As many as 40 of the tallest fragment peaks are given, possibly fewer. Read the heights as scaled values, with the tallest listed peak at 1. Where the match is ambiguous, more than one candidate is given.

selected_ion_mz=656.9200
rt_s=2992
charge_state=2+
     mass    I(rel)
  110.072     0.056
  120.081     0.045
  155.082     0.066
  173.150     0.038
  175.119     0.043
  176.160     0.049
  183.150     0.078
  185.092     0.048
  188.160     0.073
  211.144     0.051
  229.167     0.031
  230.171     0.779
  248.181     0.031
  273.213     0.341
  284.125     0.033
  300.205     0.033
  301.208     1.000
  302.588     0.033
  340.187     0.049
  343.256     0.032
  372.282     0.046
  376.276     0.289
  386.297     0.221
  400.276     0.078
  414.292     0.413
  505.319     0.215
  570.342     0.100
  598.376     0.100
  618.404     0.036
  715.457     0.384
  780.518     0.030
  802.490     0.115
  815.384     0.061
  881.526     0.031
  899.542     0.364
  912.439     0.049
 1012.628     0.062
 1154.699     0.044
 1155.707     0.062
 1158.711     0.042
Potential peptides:
* [TMT6plex]-ALPSPIEK[TMT6plex] [99%]
Modifications: a TMT 6/10/11-plex tag on the N-terminus and a TMT 6/10/11-plex tag on K8 | Calculated monoisotopic mass: 1311.8168 Da | Observed mass: 1311.825 Da
Assignments: internal LP-CO (183.150), internal PS (185.092), internal LP (211.144), cleaved tag (230.171), a1 (273.213), b1 (301.208), internal PIE (340.187), y1 (376.276), a2 (386.297), b2 (414.292), y2 (505.319), b4 (598.376), y3 (618.404), y4 (715.457), y5 (802.490), y6-H2O (881.526), y6 (899.542), y7 (1012.628)

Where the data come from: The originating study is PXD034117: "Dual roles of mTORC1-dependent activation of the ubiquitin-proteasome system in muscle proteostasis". Sample from Mus musculus. Recorded for this sample: material: skeletal muscle. The proteins were cleaved with trypsin. Data acquired on Q Exactive HF.